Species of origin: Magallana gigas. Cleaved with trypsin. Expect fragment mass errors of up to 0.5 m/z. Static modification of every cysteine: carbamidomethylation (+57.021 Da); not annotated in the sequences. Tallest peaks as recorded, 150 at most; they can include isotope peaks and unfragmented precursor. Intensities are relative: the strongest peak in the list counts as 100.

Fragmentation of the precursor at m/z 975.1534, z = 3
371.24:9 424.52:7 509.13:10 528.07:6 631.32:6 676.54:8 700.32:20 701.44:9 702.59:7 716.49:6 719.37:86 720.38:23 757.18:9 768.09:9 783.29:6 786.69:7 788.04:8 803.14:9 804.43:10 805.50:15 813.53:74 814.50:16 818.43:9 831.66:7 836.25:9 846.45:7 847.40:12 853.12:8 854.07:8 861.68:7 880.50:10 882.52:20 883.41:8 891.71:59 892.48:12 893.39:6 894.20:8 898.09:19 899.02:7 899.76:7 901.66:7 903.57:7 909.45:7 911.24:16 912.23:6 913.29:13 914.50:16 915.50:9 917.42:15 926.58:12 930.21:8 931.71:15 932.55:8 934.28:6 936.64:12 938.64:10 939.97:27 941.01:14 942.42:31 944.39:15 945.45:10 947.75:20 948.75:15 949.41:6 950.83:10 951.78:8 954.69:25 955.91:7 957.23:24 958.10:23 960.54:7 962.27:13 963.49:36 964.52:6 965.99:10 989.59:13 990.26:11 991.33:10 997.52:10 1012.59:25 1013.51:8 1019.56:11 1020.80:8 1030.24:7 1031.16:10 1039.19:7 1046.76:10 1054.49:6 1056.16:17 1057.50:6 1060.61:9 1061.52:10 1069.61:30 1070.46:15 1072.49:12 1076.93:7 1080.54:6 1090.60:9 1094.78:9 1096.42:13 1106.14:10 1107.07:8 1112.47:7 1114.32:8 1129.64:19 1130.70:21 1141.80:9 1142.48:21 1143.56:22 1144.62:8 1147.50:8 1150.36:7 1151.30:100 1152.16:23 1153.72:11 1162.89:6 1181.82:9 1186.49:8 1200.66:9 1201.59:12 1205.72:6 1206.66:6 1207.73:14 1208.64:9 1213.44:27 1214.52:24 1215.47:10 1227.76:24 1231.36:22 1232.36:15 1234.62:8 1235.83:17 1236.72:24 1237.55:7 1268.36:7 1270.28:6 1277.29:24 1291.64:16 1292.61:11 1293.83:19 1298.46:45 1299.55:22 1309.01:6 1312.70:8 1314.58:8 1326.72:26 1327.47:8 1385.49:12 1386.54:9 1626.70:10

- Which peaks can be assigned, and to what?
  - 371.24: y3
- 700.32: y6
- 914.50: y8
- 1072.49: y10
- 1129.64: y11
- 1200.66: y12
- 1314.58: y13
- 891.71: y17++
- 1012.59: y19++
- 1069.61: y20++
- 1151.30: y21++
- 1207.73: y22++
- 1293.83: y24++
- 1142.48: b10
- 1298.46: b11
- 898.09: b16++
- 926.58: b17++
- 1056.16: b20++
- 1277.29: b24++
- 1326.72: b25++
- 1054.49: y10-H2O
- 805.50: b14++ or y22+++
- 813.53: y7 or y16++
- 701.44: y6 iso1
- 915.50: y8 iso1
- 1299.55: b11 iso1

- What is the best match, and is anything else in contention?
  SSYDGIYNEIRPDVNAGGTTLTEVVPR [99%]

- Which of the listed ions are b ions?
  b10, b11, b16, b17, b20, b24 and b25.

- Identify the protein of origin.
  Uncharacterized protein (CGI_10009743, K1PJP1), residues 795 to 821 (shared; other genes: 4).